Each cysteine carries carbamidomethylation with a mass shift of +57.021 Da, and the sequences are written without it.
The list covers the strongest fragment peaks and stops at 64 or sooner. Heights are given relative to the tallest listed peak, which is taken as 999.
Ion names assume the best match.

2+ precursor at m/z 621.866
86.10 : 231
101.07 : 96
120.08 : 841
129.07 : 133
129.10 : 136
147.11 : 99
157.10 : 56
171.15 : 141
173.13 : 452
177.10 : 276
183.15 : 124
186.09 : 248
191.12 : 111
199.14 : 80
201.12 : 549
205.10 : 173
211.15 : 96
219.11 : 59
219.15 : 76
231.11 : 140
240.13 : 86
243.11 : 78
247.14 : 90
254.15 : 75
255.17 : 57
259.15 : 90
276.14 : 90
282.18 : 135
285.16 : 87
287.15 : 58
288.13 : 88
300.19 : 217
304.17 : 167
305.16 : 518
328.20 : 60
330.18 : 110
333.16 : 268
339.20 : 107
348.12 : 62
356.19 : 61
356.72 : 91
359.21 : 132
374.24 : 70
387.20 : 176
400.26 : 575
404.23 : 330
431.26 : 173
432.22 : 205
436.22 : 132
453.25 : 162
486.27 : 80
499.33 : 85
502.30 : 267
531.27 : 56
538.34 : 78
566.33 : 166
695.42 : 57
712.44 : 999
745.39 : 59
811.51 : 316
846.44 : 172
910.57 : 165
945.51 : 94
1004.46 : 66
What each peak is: 86.10 = imm L/I, 101.07 = a2, 120.08 = imm F, 129.07 = b2, 129.10 = y1-H2O, 147.11 = y1, 186.09 = b3, 243.11 = int(AGN), 276.14 = int(AGF), 282.18 = int(PIA), 285.16 = int(GNI), 304.17 = int(GFV), 305.16 = a4, 333.16 = b4, 339.20 = int(PIAG), 356.19 = int(IAGN), 356.72 = y7++, 374.24 = y3, 404.23 = a5, 431.26 = y4, 432.22 = b5, 453.25 = int(PIAGN), 502.30 = y5, 566.33 = int(PIAGNI), 695.42 = y7-NH3, 712.44 = y7, 811.51 = y8, 910.57 = y9
Putative IDs:
* GAGFVVPIAGNIK - near certain, 99%
Calculated monoisotopic mass: 1241.7132 Da
Backbone bonds with an ion: 9 of 12
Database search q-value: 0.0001
Protein match: Formate--tetrahydrofolate ligase (ftsH, Q1PUK7)
Position in protein: 548-560
Protein's organism: Kuenenia stuttgartiensis
Measured neutral mass: 1241.717 Da

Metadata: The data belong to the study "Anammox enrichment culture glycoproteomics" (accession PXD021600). Species in the dataset: Candidatus Kuenenia stuttgartensis and Candidatus Brocadia sapporoensis. Experimental condition: material: enrichment culture biomass. Proteolysis was carried out with trypsin. Tandem mass spectra were obtained on Q Exactive by means of HCD fragmentation.